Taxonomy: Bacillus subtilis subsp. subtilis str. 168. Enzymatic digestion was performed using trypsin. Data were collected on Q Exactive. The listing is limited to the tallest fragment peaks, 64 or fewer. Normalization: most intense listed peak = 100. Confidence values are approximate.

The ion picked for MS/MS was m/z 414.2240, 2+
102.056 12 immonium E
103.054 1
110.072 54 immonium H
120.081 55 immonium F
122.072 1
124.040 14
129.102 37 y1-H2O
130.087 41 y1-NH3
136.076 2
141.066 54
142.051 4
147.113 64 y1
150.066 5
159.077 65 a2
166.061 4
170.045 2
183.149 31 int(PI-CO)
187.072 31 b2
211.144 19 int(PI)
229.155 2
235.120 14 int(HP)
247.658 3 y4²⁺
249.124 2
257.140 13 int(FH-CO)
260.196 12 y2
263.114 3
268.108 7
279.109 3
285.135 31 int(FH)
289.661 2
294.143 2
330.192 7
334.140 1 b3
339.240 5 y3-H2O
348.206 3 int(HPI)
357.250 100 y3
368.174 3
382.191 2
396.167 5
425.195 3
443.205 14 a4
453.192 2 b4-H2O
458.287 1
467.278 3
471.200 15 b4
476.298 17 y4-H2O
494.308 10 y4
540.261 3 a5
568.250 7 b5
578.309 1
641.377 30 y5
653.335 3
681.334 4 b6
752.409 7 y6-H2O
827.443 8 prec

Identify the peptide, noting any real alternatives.
GEFHPIK
Estimated confidence: 99%

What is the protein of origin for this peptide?
Carboxypeptidase 1 (ypwA, P50848), residues 448 to 454.